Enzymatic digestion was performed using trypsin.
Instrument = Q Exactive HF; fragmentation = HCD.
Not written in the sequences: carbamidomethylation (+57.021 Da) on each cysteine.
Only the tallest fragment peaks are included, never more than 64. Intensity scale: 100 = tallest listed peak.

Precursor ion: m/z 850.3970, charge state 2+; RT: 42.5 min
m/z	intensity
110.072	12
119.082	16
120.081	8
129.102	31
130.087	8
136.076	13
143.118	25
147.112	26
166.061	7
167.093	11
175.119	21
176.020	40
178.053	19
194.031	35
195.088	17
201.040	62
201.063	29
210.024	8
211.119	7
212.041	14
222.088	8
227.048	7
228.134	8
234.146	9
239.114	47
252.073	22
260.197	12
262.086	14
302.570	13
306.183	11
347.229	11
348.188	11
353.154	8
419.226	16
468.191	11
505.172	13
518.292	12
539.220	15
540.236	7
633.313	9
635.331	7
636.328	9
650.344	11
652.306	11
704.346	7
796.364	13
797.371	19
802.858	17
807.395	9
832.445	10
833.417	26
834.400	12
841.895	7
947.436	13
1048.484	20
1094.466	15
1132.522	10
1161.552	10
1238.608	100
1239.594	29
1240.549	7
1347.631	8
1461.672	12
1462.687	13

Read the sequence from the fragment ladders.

A precursor at m/z 850.3970 with charge 2+ means a neutral mass of 1698.779 Da.

From the C-terminus, the y series, with water plus one proton (19.018) as its origin:
y1 147.112: +128.094 = K
y2 234.146: +87.034 = S
y3 348.188: +114.042 = N
y4 419.226: +71.038 = A
y5 518.292: +99.066 = V
y6 633.313: +115.021 = D
y 947.436: +314.123 = a gap, perhaps Q + W
y 1048.484: +101.048 = T
y 1161.552: +113.068 = L/I
y 1347.631: +186.079 = a gap, perhaps W, or A + D, or E + G
y 1461.672: +114.041 = N
Gap from the last y ion to MH+: 238.11 = a gap, perhaps H + T

Starting from a proton (1.007), the b series reads from the N-terminus:
b2 239.114: +238.107 = a gap, perhaps H + T
b3 353.154: +114.040 = N
b4 468.191: +115.037 = D
b5 539.220: +71.029 = A
b6 652.306: +113.086 = L/I

Result: <gap 238.107>NDALT<gap 314.123>DVANSK, incomplete where a mass is shown. Each L may be isoleucine.

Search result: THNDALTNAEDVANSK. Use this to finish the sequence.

238.107: TH, 238.107 by calculation
314.123: NAE, 314.123 by calculation
Peptide mass: 1698.781 Da (calculated).

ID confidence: 0.99
Fragment annotation: 239.11: b2 | 129.10: y1-18 | 833.42: y8 | 147.11: y1 | 1048.48: y10 | 419.23: y4 | 539.22: b5 | 947.44: y9 | 1462.69: y14 13C | 1461.67: y14 | 110.07: imm(H) | 518.29: y5 | 468.19: b4 | 652.31: b6 | 348.19: y3 | 1161.55: y11 | 234.15: y2 | 633.31: y6 | 130.09: y1-17 | 1347.63: y13 | 353.15: b3 | 211.12: a2 | 841.90: precursor-17^2